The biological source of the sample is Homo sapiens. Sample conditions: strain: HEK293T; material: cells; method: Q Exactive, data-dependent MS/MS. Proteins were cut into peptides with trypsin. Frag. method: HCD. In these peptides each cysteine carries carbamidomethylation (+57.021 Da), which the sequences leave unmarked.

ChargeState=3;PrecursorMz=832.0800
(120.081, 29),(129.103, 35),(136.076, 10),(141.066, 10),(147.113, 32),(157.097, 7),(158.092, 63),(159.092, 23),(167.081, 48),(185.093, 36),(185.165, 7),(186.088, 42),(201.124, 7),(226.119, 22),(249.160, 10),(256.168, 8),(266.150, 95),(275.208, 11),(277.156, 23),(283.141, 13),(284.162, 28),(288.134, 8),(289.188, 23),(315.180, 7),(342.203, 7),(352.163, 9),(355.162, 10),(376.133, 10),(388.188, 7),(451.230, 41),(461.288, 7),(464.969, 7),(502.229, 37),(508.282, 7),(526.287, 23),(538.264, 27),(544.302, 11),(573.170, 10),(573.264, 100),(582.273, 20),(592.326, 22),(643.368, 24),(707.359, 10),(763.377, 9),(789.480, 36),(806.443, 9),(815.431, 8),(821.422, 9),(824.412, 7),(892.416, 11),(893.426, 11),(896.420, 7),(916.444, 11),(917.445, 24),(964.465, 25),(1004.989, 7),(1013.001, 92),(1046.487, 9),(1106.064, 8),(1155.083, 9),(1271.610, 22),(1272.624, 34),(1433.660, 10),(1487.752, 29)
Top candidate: NAPSVPPQNTPQEAQQVDMWKK selected as M+1
ID confidence: 0.90
PTMs: none | Neutral mass: 2493.218 Da (M+1 peak) | Residues the ladder does not order: N1-A2, S4-V5, P7-T10, P11-V17
Fragment matches: 129.10 is y1-H2O; 147.11 is y1; 158.09 is a2; 159.09 is W immonium; 186.09 is b2; 266.15 is internal PSV-H2O; 275.21 is y2; 283.14 is b3; 284.16 is internal PSV; 352.16 is b4-H2O; 355.16 is internal PQE; 451.23 is b5-H2O; 461.29 is y3; 538.26 is internal PPQNT; 592.33 is y4; 707.36 is y5; 964.47 is y16++; 1013.00 is y17++; 1106.06 is y19++; 1487.75 is y12